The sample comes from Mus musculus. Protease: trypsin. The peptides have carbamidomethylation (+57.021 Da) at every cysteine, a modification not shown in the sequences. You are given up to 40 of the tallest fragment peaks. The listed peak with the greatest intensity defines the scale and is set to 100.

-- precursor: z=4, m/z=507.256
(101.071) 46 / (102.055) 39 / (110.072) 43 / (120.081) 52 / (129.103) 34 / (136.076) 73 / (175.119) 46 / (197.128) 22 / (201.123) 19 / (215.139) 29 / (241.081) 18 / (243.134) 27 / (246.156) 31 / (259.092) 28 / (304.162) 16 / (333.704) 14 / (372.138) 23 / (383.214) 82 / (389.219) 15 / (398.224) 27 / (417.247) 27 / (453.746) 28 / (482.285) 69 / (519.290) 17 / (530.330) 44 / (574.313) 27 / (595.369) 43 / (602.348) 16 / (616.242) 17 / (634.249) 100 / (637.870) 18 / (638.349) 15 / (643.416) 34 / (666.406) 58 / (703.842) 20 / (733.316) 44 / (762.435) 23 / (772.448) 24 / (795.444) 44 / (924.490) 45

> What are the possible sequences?
KCESEVQQLEEALVHAR
Estimated probability: 99%

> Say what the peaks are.
  101.071 imm. Q
  102.055 imm. E
  110.072 imm. H
  175.119 y1
  215.139 int(LE-CO)
  241.081 int(EE-H2O)
  243.134 int(LE)
  246.156 y2
  259.092 int(EE)
  333.704 y6 2+
  383.214 y3
  389.219 y10 3+
  398.224 y7 2+
  453.746 y8-H2O 2+
  482.285 y4
  519.290 y9 2+
  574.313 y10-H2O 2+
  595.369 y5
  616.242 b5-H2O
  634.249 b5
  638.349 y11-H2O 2+
  666.406 y6
  733.316 b6
  795.444 y7
  924.490 y8